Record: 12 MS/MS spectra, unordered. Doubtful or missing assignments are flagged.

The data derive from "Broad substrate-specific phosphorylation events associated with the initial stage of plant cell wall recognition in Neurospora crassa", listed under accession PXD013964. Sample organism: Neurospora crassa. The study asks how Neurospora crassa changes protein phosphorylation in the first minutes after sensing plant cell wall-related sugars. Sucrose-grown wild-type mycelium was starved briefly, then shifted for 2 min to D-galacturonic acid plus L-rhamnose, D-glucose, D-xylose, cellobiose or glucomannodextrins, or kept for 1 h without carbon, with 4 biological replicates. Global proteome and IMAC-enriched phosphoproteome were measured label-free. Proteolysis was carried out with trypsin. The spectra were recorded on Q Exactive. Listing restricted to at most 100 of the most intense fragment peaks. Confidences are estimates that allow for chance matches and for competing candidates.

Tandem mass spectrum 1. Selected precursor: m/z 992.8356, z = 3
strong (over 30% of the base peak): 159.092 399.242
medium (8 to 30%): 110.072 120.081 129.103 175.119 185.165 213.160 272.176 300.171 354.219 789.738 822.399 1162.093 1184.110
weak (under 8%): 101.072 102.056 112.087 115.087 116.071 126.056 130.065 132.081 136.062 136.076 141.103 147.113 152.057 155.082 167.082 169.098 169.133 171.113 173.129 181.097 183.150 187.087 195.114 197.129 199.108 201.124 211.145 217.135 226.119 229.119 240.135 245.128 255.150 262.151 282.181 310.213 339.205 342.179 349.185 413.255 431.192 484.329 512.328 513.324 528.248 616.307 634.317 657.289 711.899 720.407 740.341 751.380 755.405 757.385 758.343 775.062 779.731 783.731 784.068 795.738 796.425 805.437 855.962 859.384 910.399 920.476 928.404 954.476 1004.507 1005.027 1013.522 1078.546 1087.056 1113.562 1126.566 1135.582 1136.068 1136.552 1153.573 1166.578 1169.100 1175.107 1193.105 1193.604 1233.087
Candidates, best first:
1) VLWLPPFGEETTS[Phospho]PVAATPIRPSTSSR, probability 0.80
2) VLWLPPFGEETT[Phospho]SPVAATPIRPSTSSR, probability 0.15
Localization is not certain.
Taxon: Neurospora crassa
Assignments, assuming the first: 102.056 [E immonium] | 112.087 [R-NH3 immonium] | 120.081 [F immonium] | 159.092 [W immonium] | 169.133 [internal PV-CO] | 171.113 [internal VA] | 175.119 [y1] | 181.097 [internal TP-H2O] | 183.150 [internal LP-CO] | 185.165 [a2] | 195.114 [internal PP] | 197.129 [internal PV] | 199.108 [internal TP] | 211.145 [internal LP] | 213.160 [b2] | 245.128 [y2-NH3] | 262.151 [y2] | 272.176 [internal LW-CO] | 300.171 [internal LW] | 339.205 [internal PVAA] | 349.185 [y3] | 399.242 [b3] | 413.255 [internal LWL] | 431.192 [internal PFGE] | 484.329 [a4] | 512.328 [b4] | 528.248 [internal PPFGE] | 616.307 [y6-H2O] | 634.317 [y6] | 657.289 [internal PPFGEE] | 711.899 [y14-NH3(2+)] | 720.407 [y14(2+)] | 805.437 [y16-H3PO4(2+)] | 855.962 [y17-H3PO4(2+)] | 920.476 [y18-H3PO4(2+)] | 1013.522 [y20-H3PO4(2+)] | 1087.056 [y21-H3PO4(2+)] | 1135.582 [y22-H3PO4(2+)] | 1184.110 [y23-H3PO4(2+)] | 1233.087 [y23(2+)]

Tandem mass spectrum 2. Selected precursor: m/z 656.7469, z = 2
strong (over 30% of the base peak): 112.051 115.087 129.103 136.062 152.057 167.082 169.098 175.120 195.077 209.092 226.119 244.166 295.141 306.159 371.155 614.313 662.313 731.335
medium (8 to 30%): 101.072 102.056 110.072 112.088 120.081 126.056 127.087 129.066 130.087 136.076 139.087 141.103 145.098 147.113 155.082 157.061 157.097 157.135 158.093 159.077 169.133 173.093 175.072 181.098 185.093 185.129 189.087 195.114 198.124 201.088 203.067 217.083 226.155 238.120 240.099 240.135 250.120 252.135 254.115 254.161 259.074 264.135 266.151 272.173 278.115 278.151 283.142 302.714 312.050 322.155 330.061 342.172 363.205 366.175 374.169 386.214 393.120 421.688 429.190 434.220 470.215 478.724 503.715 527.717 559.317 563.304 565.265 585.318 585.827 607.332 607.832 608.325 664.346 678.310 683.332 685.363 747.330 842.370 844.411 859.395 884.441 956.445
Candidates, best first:
1) [Gln->pyro-Glu]-QM[Oxidation]PQS[Phospho]PMQMR, probability 0.99
Theoretical neutral mass: 1311.4811 Da
Cleavages seen: 6 of 9
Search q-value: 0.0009
Taxon: Neurospora crassa
Assignments: 101.072 [Q immonium] | 112.088 [R-NH3 immonium] | 158.093 [y1-NH3] | 175.120 [y1] | 195.077 [b2-CH4SO] | 259.074 [b2] | 306.159 [y2] | 366.175 [y6-H3PO4(2+)] | 434.220 [y3] | 478.724 [y8-H3PO4(2+)] | 527.717 [y8(2+)] | 565.265 [y4] | 662.313 [y5] | 731.335 [y6-H3PO4] | 859.395 [y7-H3PO4] | 956.445 [y8-H3PO4]

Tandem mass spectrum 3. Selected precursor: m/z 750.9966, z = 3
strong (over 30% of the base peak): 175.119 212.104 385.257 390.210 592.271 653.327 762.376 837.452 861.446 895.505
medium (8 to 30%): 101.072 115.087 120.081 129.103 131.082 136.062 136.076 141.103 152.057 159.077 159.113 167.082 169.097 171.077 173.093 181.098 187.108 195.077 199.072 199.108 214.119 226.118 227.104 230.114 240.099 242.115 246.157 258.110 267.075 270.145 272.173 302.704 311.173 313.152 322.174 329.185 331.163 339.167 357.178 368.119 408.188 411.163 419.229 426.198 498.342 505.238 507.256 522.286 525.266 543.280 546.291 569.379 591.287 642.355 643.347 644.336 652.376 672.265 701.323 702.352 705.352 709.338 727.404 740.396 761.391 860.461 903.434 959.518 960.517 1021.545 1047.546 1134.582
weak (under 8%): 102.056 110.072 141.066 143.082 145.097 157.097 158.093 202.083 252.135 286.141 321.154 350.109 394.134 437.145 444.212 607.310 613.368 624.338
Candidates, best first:
1) ASATPESGNTESTT[Phospho]PPPPHHR, probability 0.55
2) ASATPESGNTES[Phospho]TTPPPPHHR, probability 0.15
3) ASATPESGNTEST[Phospho]TPPPPHHR, probability 0.15
4) ASATPES[Phospho]GNTESTTPPPPHHR, probability 0.10
Localization is not certain.
Taxon: Neurospora crassa
Assignments, assuming the first: 102.056 [E immonium] | 110.072 [H immonium] | 131.082 [a2] | 141.066 [b2-H2O] | 158.093 [y1-NH3] | 159.077 [b2] | 175.119 [y1] | 212.104 [b3-H2O] | 230.114 [b3] | 313.152 [b4-H2O] | 322.174 [y5(2+)] | 331.163 [b4] | 419.229 [y7(2+)] | 546.291 [y4] | 643.347 [y5] | 740.396 [y6] | 837.452 [y7] | 1021.545 [y9-H3PO4]

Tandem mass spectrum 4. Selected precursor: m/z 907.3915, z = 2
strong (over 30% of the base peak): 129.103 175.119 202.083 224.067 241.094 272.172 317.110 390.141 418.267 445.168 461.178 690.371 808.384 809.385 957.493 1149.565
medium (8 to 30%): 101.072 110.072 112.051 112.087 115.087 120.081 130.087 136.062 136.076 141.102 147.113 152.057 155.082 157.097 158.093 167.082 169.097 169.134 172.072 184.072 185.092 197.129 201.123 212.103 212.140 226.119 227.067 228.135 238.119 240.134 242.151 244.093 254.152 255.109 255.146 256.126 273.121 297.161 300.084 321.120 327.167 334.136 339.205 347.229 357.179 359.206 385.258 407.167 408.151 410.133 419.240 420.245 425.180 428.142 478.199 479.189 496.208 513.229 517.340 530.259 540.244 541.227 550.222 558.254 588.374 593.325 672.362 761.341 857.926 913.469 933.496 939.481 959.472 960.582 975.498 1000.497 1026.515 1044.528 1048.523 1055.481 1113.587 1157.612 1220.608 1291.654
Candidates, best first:
1) S[Phospho]NGPSAATDTEDAVASLK, probability 0.65
2) SNGPS[Phospho]AATDTEDAVASLK, probability 0.25
Localization is not certain.
Taxon: Neurospora crassa
Assignments, assuming the first: 129.103 [y1-H2O] | 130.087 [y1-NH3] | 147.113 [y1] | 184.072 [b2-H3PO4] | 241.094 [b3-H3PO4] | 347.229 [y3] | 418.267 [y4] | 425.180 [b5-H3PO4] | 496.208 [b6-H3PO4] | 517.340 [y5] | 588.374 [y6] | 933.496 [y9] | 1048.523 [y10] | 1149.565 [y11] | 1220.608 [y12] | 1291.654 [y13]

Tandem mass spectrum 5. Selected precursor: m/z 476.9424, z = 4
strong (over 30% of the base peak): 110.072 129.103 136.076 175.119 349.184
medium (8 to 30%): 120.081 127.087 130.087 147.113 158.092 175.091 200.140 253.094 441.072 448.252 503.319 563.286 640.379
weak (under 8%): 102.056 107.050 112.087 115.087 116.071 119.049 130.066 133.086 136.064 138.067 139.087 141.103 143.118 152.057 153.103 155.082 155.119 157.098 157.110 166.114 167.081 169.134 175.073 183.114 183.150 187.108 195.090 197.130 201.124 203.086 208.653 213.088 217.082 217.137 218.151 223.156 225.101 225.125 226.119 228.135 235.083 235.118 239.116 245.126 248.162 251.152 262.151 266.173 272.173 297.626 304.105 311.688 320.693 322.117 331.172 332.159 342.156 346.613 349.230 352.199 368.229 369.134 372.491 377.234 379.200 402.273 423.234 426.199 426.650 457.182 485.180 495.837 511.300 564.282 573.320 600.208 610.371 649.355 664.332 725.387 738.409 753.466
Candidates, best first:
1) HDS[Phospho]YHDDKYTDVSSR, probability 0.98
Theoretical neutral mass: 1903.7374 Da
Cleavages seen: 7 of 14
Taxon: Neurospora crassa
Assignments: 110.072 [H immonium] | 112.087 [R-NH3 immonium] | 136.076 [Y immonium] | 157.110 [y1-H2O] | 158.092 [y1-NH3] | 175.073 [internal SS] | 175.119 [y1] | 187.108 [internal VS] | 217.082 [internal TD] | 225.101 [a2] | 235.083 [b2-H2O] | 245.126 [y2-NH3] | 253.094 [b2] | 262.151 [y2] | 322.117 [b3-H3PO4] | 331.172 [y3-H2O] | 332.159 [y3-NH3] | 349.184 [y3] | 369.134 [b6-H3PO4(2+)] | 426.650 [b7-H3PO4(2+)] | 448.252 [y4] | 485.180 [b4-H3PO4] | 563.286 [y5] | 664.332 [y6]

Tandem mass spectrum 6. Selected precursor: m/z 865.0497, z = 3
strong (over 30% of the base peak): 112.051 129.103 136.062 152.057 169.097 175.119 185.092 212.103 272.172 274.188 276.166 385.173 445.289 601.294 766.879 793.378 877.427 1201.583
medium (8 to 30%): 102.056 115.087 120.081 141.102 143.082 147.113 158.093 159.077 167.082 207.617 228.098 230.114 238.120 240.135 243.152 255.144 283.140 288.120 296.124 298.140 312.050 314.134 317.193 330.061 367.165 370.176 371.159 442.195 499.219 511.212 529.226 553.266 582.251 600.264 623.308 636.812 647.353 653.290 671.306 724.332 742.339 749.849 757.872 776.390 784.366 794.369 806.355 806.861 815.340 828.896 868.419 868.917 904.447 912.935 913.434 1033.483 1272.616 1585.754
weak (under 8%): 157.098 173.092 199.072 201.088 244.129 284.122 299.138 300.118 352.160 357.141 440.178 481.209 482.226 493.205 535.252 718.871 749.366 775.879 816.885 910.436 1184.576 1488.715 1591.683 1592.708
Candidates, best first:
1) AASASET[Phospho]AAPAPSEAPAEQESDKAAR, probability 0.55
2) AASAS[Phospho]ETAAPAPSEAPAEQESDKAAR, probability 0.35
3) AAS[Phospho]ASETAAPAPSEAPAEQESDKAAR, probability 0.05
Localization is not certain.
Taxon: Neurospora crassa
Assignments, assuming the first: 102.056 [E immonium] | 115.087 [a2] | 143.082 [b2] | 158.093 [y1-NH3] | 175.119 [y1] | 212.103 [b3-H2O] | 230.114 [b3] | 240.135 [internal AAP] | 283.140 [b4-H2O] | 288.120 [internal ASE] | 296.124 [internal PSE-H2O] | 298.140 [internal EAP] | 314.134 [internal PSE] | 317.193 [y3] | 370.176 [b5-H2O] | 385.173 [internal APSE] | 445.289 [y4] | 482.226 [internal PAPSE] | 499.219 [b6-H2O] | 553.266 [internal PAPSEA] | 600.264 [b7-H3PO4] | 601.294 [y11(2+)] | 636.812 [y12(2+)] | 647.353 [y6] | 671.306 [b8-H3PO4] | 742.339 [b9-H3PO4] | 776.390 [y7] | 784.366 [y15-H2O(2+)] | 793.378 [y15(2+)] | 828.896 [y16(2+)] | 868.419 [y17-H2O(2+)] | 868.917 [y17-NH3(2+)] | 877.427 [y17(2+)] | 904.447 [y8] | 910.436 [b11-H3PO4] | 912.935 [y18(2+)] | 913.434 [y18(2+) iso1] | 1033.483 [y9] | 1201.583 [y11] | 1272.616 [y12] | 1585.754 [y15]

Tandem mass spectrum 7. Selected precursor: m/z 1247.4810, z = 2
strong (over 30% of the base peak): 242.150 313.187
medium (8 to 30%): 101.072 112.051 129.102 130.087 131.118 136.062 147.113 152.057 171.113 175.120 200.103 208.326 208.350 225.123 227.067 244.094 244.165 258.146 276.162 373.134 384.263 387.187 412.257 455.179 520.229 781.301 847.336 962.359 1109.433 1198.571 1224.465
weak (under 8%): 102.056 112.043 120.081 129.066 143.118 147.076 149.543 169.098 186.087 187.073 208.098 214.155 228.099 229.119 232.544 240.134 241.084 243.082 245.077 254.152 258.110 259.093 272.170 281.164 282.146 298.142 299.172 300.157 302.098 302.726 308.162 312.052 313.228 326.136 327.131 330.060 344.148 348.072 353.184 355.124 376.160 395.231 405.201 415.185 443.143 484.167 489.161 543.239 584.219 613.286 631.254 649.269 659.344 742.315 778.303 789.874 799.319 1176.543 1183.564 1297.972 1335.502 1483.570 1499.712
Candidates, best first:
1) LQAVEDQEMQDFDS[Phospho]EEDEEK, probability 0.99
Theoretical neutral mass: 2492.9414 Da
Cleavages seen: 8 of 19
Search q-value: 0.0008
Taxon: Neurospora crassa
Assignments: 101.072 [Q immonium] | 102.056 [E immonium] | 120.081 [F immonium] | 129.102 [y1-H2O] | 130.087 [y1-NH3] | 143.118 [internal AV-CO] | 147.113 [y1] | 171.113 [internal AV] | 200.103 [internal QA] | 214.155 [a2] | 225.123 [b2-NH3] | 227.067 [internal ED-H2O] | 229.119 [internal VE] | 241.084 [internal EE-H2O] | 242.150 [b2] | 244.094 [internal DQ] | 245.077 [internal ED] | 258.110 [internal QE] | 258.146 [y2-H2O] | 259.093 [internal EE] | 282.146 [internal AVE-H2O] | 299.172 [internal QAV] | 300.157 [internal AVE] | 313.187 [b3] | 326.136 [internal VED-H2O] | 344.148 [internal VED] | 355.124 [internal EDQ-H2O] | 373.134 [internal EDQ] | 384.263 [a4] | 387.187 [y3-H2O] | 395.231 [b4-NH3] | 405.201 [y3] | 412.257 [b4] | 415.185 [internal AVED] | 520.229 [y4] | 631.254 [y5-H2O] | 649.269 [y5] | 778.303 [y6] | 847.336 [y7-H3PO4] | 962.359 [y8-H3PO4] | 1109.433 [y9-H3PO4] | 1224.465 [y10-H3PO4] | 1483.570 [y12-H3PO4]

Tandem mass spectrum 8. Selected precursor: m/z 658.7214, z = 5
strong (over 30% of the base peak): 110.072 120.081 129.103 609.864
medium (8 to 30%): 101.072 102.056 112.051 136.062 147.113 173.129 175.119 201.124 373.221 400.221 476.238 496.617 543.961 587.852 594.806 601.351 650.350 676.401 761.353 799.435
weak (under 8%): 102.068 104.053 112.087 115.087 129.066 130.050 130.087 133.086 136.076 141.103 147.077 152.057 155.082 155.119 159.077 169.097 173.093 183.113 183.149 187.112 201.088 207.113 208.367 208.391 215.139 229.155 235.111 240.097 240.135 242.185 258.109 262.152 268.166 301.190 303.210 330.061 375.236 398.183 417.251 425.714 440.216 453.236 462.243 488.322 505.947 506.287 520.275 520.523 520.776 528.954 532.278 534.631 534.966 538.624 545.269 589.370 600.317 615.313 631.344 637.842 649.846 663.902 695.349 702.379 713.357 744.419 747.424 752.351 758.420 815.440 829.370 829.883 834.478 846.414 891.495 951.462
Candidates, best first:
1) TSRPSPSHTPFKS[Phospho]PSPGIEQAEGSASTLLSR, probability 0.60
2) TSRPSPSHTPFKSPS[Phospho]PGIEQAEGSASTLLSR, probability 0.30
Localization is not certain.
Taxon: Neurospora crassa
Assignments, assuming the first: 101.072 [Q immonium] | 102.056 [E immonium] | 110.072 [H immonium] | 112.087 [R-NH3 immonium] | 120.081 [F immonium] | 175.119 [y1] | 240.097 [internal AEG-H2O] | 258.109 [internal AEG] | 262.152 [y2] | 268.166 [internal PGI] | 375.236 [y3] | 425.714 [b8(2+)] | 476.238 [b9(2+)] | 488.322 [y4] | 589.370 [y5] | 676.401 [y6] | 695.349 [b7-H2O] | 713.357 [b7] | 829.370 [b15-NH3(2+)] | 834.478 [y8] | 891.495 [y9] | 951.462 [b9]

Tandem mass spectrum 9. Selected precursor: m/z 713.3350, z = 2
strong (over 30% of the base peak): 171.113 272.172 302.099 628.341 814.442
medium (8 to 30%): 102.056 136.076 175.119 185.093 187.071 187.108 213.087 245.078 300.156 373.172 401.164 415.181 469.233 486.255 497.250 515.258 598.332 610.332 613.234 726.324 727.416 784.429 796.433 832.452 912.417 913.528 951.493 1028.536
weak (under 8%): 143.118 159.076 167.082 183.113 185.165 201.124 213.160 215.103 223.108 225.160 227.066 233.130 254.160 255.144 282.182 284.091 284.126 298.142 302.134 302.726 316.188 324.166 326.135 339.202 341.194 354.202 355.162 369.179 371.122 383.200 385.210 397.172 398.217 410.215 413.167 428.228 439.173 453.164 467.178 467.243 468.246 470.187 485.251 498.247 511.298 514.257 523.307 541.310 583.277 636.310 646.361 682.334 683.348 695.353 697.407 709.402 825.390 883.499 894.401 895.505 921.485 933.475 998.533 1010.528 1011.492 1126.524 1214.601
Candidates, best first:
1) IGEDVSVISSS[Phospho]PR, probability 0.99
Theoretical neutral mass: 1424.6548 Da
Cleavages seen: 10 of 12
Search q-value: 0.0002
Taxon: Neurospora crassa
Assignments: 102.056 [E immonium] | 143.118 [a2] | 159.076 [internal GE-CO] | 171.113 [b2] | 175.119 [y1] | 183.113 [internal IS-H2O] | 185.165 [internal VI-CO] | 187.071 [internal GE] | 187.108 [internal VS] | 201.124 [internal IS] | 213.160 [internal VI] | 215.103 [internal DV] | 227.066 [internal ED-H2O] | 245.078 [internal ED] | 254.160 [y2-H2O] | 255.144 [y2-NH3] | 272.172 [y2] | 284.126 [internal DVS-H2O] | 300.156 [b3] | 302.099 [internal GED] | 302.134 [internal DVS] | 341.194 [y3-H3PO4] | 397.172 [b4-H2O] | 415.181 [b4] | 428.228 [y4-H3PO4] | 439.173 [y3] | 486.255 [a5] | 497.250 [y9-H2O(2+)] | 514.257 [b5] | 515.258 [y5-H3PO4] | 583.277 [b6-H2O] | 613.234 [y5] | 628.341 [y6-H3PO4] | 682.334 [b7-H2O] | 726.324 [y6] | 727.416 [y7-H3PO4] | 814.442 [y8-H3PO4] | 825.390 [y7] | 894.401 [y8-H2O] | 912.417 [y8] | 913.528 [y9-H3PO4] | 1011.492 [y9] | 1028.536 [y10-H3PO4] | 1126.524 [y10] | 1214.601 [y12-H3PO4]

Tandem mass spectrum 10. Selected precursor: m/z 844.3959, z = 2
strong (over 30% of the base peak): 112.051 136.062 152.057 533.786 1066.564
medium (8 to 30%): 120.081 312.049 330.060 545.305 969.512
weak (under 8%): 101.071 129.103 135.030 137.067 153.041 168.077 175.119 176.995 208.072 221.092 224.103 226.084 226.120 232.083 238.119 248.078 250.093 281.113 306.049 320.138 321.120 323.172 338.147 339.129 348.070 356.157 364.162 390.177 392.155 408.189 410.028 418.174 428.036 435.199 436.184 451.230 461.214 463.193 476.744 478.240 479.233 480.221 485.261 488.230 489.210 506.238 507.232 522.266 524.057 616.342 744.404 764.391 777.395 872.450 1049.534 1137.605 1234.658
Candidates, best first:
1) QGTS[Phospho]PAPPQQAPTTAR, probability 0.65
2) QGT[Phospho]SPAPPQQAPTTAR, probability 0.35
Localization is not certain.
Taxon: Neurospora crassa
Assignments, assuming the first: 101.071 [a1] | 168.077 [b2-H2O] | 175.119 [y1] | 323.172 [internal PPQ] | 356.157 [b4-H3PO4] | 451.230 [internal PPQQ] | 476.744 [y9-NH3(2+)] | 485.261 [y9(2+)] | 522.266 [internal PPQQA] | 533.786 [y10(2+)] | 545.305 [y5] | 616.342 [y6] | 744.404 [y7] | 969.512 [y9] | 1049.534 [y10-NH3] | 1066.564 [y10] | 1137.605 [y11] | 1234.658 [y12]

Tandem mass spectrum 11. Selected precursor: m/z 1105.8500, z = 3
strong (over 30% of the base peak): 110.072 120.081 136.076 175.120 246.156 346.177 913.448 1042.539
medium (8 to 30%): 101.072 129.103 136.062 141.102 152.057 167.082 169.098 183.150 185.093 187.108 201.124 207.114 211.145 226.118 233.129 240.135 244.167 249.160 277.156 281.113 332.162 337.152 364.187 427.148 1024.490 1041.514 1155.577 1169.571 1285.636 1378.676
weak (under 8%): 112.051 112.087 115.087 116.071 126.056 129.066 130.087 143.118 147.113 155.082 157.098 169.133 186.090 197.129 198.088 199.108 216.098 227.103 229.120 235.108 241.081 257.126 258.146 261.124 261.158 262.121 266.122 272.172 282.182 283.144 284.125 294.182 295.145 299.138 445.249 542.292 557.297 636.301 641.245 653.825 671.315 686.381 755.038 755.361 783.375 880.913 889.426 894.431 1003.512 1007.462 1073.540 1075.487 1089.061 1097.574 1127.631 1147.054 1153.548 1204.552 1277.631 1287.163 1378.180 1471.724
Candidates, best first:
1) IYSVGQPYPPRLS[Phospho]PDTSAHQQPAQQQDAR, probability 0.90
Theoretical neutral mass: 3314.5470 Da
Cleavages seen: 12 of 28
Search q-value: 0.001
Taxon: Neurospora crassa
Assignments: 101.072 [Q immonium] | 110.072 [H immonium] | 112.087 [R-NH3 immonium] | 136.076 [Y immonium] | 175.120 [y1] | 246.156 [y2] | 249.160 [a2] | 277.156 [b2] | 283.144 [internal GQP] | 346.177 [b3-H2O] | 364.187 [b3] | 445.249 [b4-H2O] | 653.825 [y11(2+)] | 686.381 [b12(2+)] | 783.375 [y14(2+)] | 880.913 [y16-NH3(2+)] | 889.426 [y16(2+)] | 913.448 [y8] | 1024.490 [y9-NH3] | 1041.514 [y9] | 1089.061 [b20-H3PO4(2+)] | 1155.577 [y21-H3PO4(2+)] | 1169.571 [y10] | 1204.552 [y21(2+)] | 1285.636 [y23-H3PO4(2+)] | 1378.180 [y25-H3PO4(2+)] | 1378.676 [y25-H3PO4(2+) iso1]

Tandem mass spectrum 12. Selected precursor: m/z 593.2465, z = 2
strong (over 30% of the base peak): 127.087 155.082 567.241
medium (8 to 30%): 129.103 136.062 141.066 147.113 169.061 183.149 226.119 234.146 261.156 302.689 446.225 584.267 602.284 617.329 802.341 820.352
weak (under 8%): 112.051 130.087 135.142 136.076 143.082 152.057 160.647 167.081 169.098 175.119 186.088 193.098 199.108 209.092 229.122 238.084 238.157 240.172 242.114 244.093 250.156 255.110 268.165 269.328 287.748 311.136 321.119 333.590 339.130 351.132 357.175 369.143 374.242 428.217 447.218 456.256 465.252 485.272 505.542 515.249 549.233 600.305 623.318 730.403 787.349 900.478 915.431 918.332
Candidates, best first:
1) GPISMSS[Phospho]PDSK, probability 0.90
2) GPISMS[Phospho]SPDSK, probability 0.05
Localization is not certain.
Theoretical neutral mass: 1184.4785 Da
Cleavages seen: 5 of 10
Taxon: Neurospora crassa
Assignments, assuming the first: 127.087 [a2] | 129.103 [y1-H2O] | 130.087 [y1-NH3] | 147.113 [y1] | 155.082 [b2] | 234.146 [y2] | 240.172 [a3] | 250.156 [b3-H2O] | 268.165 [b3] | 428.217 [y4-H2O] | 446.225 [y4] | 515.249 [y5-H3PO4] | 602.284 [y6-H3PO4] | 820.352 [y8-H3PO4] | 918.332 [y8]